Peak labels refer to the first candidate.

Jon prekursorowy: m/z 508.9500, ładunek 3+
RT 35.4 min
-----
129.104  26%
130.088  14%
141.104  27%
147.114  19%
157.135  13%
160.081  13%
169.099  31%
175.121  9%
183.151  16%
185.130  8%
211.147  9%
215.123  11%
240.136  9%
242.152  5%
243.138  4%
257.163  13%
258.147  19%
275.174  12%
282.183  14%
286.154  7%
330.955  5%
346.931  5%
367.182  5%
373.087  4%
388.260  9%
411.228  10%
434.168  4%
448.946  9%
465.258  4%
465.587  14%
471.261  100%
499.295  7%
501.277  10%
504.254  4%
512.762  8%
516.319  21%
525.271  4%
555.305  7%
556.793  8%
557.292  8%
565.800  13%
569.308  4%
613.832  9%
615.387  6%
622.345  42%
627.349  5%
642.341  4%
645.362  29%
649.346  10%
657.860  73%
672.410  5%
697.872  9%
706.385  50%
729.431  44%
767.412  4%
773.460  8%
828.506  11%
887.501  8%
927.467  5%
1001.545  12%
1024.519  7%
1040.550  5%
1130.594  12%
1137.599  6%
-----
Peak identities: [(147.114, "y1 +K"), (275.174, "y2 +Q"), (388.260, "y3 +I"), (516.319, "y4 +Q"), (645.362, "y5 +E"), (773.460, "y6 +K"), (887.501, "y7 +N"), (1001.545, "y8 +N"), (501.277, "y8++"), (1130.594, "y9 +E"), (565.800, "y9++"), (622.345, "y10++ +L"), (657.860, "y11++ +A"), (706.385, "y12++ +P"), (471.261, "y12+++"), (211.147, "b2 +LP"), (282.183, "b3 +A"), (1137.599, "b10"), (569.308, "b10++"), (129.104, "y1-H2O"), (130.088, "y1-NH3"), (257.163, "y2-H2O"), (258.147, "y2-NH3"), (499.295, "y4-NH3"), (627.349, "y5-H2O"), (556.793, "y9-H2O++"), (557.292, "y9-NH3++"), (613.832, "y10-NH3++"), (649.346, "y11-NH3++"), (697.872, "y12-NH3++"), (183.151, "a2"), (141.104, "int PA-CO"), (157.135, "int AL-CO"), (169.099, "int PA"), (185.130, "int AL"), (242.152, "int QI"), (243.138, "int LE"), (411.228, "int PALE"), (525.271, "int PALEN")]
Candidates:
* LPALENNKEQIQK | 90%
Chemical formula: C66H113N19O22; Bonds covered: 12 of 12; Source protein: Prefoldin subunit 2 (PFDN2, Q9UHV9); Neutral mass: 1523.828 Da

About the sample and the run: Source organism: Homo sapiens. Fragmentation technique: HCD.